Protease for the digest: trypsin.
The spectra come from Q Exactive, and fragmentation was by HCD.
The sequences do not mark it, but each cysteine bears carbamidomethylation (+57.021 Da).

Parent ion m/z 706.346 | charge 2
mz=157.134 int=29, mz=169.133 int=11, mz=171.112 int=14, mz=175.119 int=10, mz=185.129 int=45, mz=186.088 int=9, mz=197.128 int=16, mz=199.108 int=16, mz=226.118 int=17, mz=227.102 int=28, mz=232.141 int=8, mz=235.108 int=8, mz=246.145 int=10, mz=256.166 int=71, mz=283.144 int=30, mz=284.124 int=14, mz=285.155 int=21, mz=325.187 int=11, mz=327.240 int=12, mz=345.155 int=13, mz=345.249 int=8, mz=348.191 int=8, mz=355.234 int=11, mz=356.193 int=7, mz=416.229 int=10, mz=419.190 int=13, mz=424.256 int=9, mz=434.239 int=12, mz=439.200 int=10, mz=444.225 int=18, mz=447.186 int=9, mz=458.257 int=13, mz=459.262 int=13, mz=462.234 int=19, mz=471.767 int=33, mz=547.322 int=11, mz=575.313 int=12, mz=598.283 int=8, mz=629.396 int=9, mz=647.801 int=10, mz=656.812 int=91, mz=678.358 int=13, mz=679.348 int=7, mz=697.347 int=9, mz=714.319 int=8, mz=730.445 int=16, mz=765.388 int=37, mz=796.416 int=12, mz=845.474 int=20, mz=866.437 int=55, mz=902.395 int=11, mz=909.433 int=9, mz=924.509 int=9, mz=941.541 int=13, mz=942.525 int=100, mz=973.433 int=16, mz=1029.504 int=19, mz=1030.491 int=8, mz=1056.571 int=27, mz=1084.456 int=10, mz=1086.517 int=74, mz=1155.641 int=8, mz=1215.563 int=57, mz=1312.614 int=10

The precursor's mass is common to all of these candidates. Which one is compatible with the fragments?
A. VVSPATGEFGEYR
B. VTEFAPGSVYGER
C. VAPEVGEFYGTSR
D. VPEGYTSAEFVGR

Selected: D, VPEGYTSAEFVGR.

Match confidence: confident, 99%
Fragment assignments:
a2	169.133
y1	175.119
b2	197.128
y2	232.141
int. PEG	284.124
int. PEGY	447.186
y12-18(2+)	647.801
y12(2+)	656.812
y6	678.358
precursor-18(2+)	697.347
y7	765.388
y8	866.437
y9	1029.504
y10	1086.517
y11	1215.563
y12	1312.614